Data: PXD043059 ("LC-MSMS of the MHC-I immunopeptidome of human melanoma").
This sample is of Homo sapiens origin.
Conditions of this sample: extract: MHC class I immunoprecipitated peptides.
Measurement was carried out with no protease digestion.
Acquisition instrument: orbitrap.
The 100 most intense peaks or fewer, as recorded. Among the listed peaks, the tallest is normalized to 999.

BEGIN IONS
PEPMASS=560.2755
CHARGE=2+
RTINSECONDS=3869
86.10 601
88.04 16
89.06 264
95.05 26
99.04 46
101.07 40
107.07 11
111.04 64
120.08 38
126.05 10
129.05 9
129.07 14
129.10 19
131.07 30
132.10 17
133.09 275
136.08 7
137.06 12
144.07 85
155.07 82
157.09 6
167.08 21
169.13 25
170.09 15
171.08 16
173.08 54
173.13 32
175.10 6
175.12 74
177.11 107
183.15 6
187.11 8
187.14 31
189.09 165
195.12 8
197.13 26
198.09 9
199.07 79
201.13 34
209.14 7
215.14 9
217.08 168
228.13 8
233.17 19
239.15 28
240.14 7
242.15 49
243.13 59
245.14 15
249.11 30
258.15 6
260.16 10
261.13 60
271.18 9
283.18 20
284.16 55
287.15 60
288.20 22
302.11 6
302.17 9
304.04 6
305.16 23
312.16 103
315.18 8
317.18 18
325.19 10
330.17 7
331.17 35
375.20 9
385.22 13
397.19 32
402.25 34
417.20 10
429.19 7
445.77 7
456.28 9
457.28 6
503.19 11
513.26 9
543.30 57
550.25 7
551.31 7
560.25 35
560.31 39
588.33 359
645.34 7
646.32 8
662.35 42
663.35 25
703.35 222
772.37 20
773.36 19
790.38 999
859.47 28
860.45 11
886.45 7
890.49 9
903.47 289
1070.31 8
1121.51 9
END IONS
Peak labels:
* 175.12 = y1
* 288.20 = y2
* 402.25 = y3
* 588.33 = y4
* 703.35 = y5
* 790.38 = y6
* 903.47 = y7
* 217.08 = b2
* 330.17 = b3
* 417.20 = b4
* 271.18 = y2-NH3
* 385.22 = y3-NH3
* 772.37 = y6-H2O
* 773.36 = y6-NH3
* 886.45 = y7-NH3
* 199.07 = b2-H2O
* 312.16 = b3-H2O
* 88.04 = a1
* 189.09 = a2
* 302.17 = a3
* 173.13 = IS-CO internal
* 187.14 = TI-CO internal
* 197.13 = TI-H2O internal
* 201.13 = IS internal
* 215.14 = TI internal
* 228.13 = NL internal
* 503.19 = SDWN internal
* 86.10 = L/I immonium
Sequence: DTISDWNLR
Estimated probability: 99%
Molecular formula: C48H74N14O17 | Calculated monoisotopic mass: 1118.5356 Da | Intensity explained: 60% | Backbone bonds with an ion: 7 of 8 | Protein's organism: Homo sapiens